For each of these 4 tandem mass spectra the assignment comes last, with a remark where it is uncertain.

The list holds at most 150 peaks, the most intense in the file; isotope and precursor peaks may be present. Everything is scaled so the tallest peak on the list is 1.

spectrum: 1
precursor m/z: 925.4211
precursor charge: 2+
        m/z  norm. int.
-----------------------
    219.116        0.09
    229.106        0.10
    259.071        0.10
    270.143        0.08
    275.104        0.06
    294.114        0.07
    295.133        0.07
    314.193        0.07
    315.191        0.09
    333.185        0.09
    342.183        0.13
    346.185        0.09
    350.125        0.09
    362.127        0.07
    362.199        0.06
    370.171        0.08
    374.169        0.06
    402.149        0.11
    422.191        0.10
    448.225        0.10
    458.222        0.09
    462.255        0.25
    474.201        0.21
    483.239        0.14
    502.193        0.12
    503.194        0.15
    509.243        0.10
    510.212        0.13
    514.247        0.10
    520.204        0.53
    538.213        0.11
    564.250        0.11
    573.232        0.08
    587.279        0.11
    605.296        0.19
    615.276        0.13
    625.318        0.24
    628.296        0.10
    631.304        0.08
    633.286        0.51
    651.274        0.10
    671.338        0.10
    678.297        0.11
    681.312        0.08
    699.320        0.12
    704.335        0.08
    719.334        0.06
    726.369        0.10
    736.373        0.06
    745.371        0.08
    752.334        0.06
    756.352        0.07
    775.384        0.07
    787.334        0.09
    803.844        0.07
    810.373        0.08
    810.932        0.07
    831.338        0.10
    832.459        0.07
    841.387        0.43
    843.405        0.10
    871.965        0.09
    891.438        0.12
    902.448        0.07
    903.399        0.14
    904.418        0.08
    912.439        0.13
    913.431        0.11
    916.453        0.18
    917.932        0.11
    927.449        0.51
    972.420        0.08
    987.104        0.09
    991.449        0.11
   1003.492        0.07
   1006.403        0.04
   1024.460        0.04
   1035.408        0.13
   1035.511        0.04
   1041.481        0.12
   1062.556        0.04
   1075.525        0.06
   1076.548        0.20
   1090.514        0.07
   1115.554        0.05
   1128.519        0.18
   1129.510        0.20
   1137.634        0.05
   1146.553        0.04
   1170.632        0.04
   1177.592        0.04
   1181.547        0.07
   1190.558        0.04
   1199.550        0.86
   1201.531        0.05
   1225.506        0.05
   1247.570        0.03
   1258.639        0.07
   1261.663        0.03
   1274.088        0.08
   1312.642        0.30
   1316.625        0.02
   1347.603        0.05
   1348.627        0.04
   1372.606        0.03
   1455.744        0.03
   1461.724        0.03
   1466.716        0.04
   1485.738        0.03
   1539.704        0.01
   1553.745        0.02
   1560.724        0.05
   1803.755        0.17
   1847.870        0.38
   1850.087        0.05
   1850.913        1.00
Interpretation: EYSGTIASEAN(deam)TYLN(deam)SK 0.99
Modified residues: deamidation on N11 and deamidation on N15
Molecular formula: C79H120N18O33
Mass error: +0.6 ppm
Organism: Homo sapiens
Order not shown by the fragments: E1-T5, L14-K17
Assigned peaks:
1199.550	y11
520.204	b5-H2O
633.286	b6-H2O
841.387	y7
1312.642	y12
462.255	y4
625.318	y5
1128.519	y10
912.439	y8
1041.481	y9
538.213	b5
991.449	b10-H2O
726.369	y6
704.335	b7-H2O
1181.547	y11-H2O
275.104	b2-H2O
1225.506	b12
1024.460	y9-NH3
1539.704	y15-H2O

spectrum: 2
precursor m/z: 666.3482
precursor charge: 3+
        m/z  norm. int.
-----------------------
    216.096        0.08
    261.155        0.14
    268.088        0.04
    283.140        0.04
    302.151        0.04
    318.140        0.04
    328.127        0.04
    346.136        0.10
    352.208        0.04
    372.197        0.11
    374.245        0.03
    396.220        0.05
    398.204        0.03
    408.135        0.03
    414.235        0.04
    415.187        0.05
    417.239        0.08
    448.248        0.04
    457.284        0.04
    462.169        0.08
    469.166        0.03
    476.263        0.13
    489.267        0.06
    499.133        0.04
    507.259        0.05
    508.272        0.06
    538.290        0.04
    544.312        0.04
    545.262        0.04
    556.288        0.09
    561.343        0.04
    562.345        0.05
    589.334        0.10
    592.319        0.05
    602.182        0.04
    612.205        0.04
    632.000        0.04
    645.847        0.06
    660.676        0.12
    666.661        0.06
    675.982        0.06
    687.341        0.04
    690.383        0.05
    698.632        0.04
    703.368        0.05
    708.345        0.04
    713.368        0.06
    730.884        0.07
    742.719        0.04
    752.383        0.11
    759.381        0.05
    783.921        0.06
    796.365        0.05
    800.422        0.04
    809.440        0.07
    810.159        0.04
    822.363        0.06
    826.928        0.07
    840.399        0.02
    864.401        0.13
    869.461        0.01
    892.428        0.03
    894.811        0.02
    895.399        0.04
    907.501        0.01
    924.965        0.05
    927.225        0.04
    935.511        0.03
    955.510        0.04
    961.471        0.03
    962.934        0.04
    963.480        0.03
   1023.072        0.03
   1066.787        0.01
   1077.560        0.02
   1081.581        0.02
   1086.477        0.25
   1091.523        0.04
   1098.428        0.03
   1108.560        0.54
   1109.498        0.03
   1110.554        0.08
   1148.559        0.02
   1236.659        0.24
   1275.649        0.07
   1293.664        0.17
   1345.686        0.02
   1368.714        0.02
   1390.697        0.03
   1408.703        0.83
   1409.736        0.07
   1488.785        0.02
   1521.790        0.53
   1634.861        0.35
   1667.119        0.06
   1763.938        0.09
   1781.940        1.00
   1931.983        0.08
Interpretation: SQFLIN(deam)GKPFYFHGVNK 0.99
Modified residues: deamidation on N6
Molecular formula: C96H137N23O24
Mass error: +1.0 ppm
Organism: Homo sapiens
Order not shown by the fragments: P9-H13, G14-V15, N16-K17
Assigned peaks:
1781.940	y15
1408.703	y12
1108.560	y9
1521.790	y13
1634.861	y14
1236.659	y10
1293.664	y11
261.155	y2
660.676	p-NH3^3
346.136	b3-NH3
589.334	b5
417.239	y4
216.096	b2
809.440	y14-NH3^2
713.368	b12-H2O^2
489.267	int FLIN(deam)
414.235	int IN(deam)GK
1091.523	y9-NH3
687.341	b6-NH3
561.343	a5
955.510	y16^2
374.245	int FLI
398.204	int N(deam)GKP

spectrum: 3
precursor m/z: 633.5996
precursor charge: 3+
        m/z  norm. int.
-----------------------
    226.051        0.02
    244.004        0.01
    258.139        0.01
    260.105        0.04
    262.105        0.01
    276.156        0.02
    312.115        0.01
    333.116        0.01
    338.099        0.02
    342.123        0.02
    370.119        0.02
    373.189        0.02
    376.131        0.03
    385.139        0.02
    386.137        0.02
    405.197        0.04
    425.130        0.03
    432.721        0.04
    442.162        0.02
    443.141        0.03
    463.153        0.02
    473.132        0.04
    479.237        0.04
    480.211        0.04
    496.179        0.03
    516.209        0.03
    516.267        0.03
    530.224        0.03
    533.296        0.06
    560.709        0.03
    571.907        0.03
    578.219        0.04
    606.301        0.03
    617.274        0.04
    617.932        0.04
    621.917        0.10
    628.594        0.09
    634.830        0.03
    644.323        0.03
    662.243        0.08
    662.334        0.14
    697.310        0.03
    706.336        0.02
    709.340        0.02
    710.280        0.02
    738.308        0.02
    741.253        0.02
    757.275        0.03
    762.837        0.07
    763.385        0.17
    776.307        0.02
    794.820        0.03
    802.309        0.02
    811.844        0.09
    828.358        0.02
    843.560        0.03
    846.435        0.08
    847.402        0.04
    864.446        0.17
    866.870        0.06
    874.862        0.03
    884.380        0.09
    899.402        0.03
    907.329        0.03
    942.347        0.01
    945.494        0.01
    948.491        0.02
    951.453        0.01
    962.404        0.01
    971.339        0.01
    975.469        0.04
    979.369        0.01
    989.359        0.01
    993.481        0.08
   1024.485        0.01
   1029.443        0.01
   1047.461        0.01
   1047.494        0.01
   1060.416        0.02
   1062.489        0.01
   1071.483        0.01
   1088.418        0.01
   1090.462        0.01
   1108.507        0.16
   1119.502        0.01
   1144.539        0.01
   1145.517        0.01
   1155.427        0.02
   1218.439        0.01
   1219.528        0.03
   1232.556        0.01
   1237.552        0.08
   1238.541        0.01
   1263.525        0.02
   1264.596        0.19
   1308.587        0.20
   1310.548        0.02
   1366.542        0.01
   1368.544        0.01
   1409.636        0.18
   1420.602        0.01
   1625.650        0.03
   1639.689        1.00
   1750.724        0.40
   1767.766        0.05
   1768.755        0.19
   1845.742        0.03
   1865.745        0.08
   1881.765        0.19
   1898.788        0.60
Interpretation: MQN(deam)DTAEN(deam)ETTEKEEK 0.95; else MQ(deam)NDTAEN(deam)ETTEKEEK 0.05
Same sequence; the site is what is uncertain.
Modified residues: deamidation on N3 and deamidation on N8
Molecular formula: C74H119N19O37S
Mass error: +1.8 ppm
Organism: Homo sapiens
Order not shown by the fragments: E15-K16
Assigned peaks under the best match:
1639.689	y14
1898.788	p
1750.724	y15-NH3
1308.587	y11
1409.636	y12
864.446	y7
763.385	y6
1108.507	y9
662.334	y5
884.380	y15^2
811.844	y14-NH3^2
1237.552	y10
846.435	y7-H2O
993.481	y8
662.243	b6
762.837	y13^2
533.296	y4
1767.766	y15
473.132	b4-NH3
432.721	y7^2
975.469	y8-H2O
260.105	b2
405.197	y3
847.402	y7-NH3
516.267	y4-NH3
1219.528	y10-H2O
644.323	y5-H2O
276.156	y2
373.189	y6-H2O^2

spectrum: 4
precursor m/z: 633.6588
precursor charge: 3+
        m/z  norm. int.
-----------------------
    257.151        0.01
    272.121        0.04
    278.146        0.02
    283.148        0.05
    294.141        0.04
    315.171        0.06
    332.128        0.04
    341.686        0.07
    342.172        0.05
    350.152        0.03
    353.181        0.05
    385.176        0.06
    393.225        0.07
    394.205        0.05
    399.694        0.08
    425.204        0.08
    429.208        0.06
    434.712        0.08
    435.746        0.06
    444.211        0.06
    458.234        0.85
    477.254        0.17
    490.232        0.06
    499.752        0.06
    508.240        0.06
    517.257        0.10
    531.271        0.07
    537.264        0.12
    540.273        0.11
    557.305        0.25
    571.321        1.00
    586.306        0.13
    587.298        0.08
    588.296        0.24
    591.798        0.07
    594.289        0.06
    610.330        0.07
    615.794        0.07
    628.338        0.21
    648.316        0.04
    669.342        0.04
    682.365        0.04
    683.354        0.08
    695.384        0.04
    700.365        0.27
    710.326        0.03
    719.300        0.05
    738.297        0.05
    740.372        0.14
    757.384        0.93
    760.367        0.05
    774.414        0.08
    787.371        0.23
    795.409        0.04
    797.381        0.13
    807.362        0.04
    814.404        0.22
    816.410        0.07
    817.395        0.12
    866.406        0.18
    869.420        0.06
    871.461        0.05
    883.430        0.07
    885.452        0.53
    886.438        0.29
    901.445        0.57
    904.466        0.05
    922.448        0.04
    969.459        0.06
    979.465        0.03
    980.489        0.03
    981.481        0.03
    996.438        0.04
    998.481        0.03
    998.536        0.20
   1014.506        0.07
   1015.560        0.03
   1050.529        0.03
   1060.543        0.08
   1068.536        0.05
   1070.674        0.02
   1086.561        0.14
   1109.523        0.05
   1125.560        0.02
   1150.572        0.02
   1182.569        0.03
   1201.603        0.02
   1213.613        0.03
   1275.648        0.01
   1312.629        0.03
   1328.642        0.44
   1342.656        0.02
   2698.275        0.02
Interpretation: KATQQAEQLSNELAT(-h2o)ER 0.70; else KATQQAEQLSNELATE(-h2o)R 0.15
Same sequence; the site is what is uncertain.
Organism: Homo sapiens
Assigned peaks under the best match:
571.321	y5
757.384	b7
458.234	y4
901.445	y8
885.452	b8
1328.642	b12
700.365	y6
557.305	b5
814.404	y7
628.338	b6
998.536	b9
740.372	b7-NH3
797.381	y7-NH3
540.273	b5-NH3
434.712	b8-NH3^2
341.686	y6-H2O^2
1014.506	y9
883.430	y8-H2O
591.798	b11-NH3^2
610.330	b6-H2O
429.208	int ATQQ
444.211	int LSNE
1068.536	b10-NH3
342.172	y6-NH3^2
682.365	y6-H2O
1182.569	b11-NH3
981.481	b9-NH3
1342.656	y12
1125.560	y10-NH3

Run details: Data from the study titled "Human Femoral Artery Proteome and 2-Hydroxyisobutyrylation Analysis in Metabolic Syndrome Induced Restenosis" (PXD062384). Species: Homo sapiens. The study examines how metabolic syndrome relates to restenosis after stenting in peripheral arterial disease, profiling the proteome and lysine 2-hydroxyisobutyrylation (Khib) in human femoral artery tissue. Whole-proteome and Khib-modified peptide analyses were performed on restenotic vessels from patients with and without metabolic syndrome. Protease: trypsin. Run on timsTOF Pro. Charge deconvolution was applied to those fragments whose charge was readable.